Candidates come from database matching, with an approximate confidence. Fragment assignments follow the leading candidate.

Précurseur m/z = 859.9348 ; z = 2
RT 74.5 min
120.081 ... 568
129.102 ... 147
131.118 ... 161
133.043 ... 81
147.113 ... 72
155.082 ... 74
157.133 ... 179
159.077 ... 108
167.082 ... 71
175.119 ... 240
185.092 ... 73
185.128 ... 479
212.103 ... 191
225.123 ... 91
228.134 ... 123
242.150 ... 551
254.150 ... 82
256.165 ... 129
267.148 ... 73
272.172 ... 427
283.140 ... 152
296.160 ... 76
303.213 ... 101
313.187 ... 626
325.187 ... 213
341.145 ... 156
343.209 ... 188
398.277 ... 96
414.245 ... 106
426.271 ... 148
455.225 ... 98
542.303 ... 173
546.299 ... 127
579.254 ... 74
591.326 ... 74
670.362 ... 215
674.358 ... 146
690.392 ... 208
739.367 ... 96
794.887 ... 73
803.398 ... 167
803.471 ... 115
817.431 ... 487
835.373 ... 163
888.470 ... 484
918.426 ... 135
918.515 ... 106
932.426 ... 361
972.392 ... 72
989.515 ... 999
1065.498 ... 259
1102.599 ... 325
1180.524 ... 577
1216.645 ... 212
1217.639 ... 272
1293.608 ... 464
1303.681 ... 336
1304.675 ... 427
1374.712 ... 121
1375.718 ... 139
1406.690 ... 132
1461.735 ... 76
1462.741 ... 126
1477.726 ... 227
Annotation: imm(F) at 120.081; y1 at 175.119; b2-NH3 at 225.123; b2 at 242.150; b3-NH3 at 296.160; y2 at 303.213; b3 at 313.187; a4 at 398.277; y3-H2O at 414.245; b4 at 426.271; y5 at 546.299; y6 at 674.358; y13++ at 739.367; y14-NH3++ at 794.887; y7 at 803.398; y8 at 918.426; y9 at 1065.498; y10 at 1180.524; y11 at 1293.608; y12 at 1406.690; y13 at 1477.726
Proposed sequence: LQALLDFDEQGGEKR [0.90]
Monoisotopic mass: 1717.8635 Da | Precursor mass error: -4.9 ppm | Backbone bonds with an ion: 11 of 14 | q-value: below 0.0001 | Source protein: Major vault protein (mvp, A0A8C4DMN4) | Protein positions: 136-150 | Neutral mass: 1717.855 Da

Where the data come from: The specimen is from Dicentrarchus labrax. Recorded for this sample: material: liver; time: 85 days of feeding. Proteins were cut into peptides with trypsin. Data were collected on Q Exactive.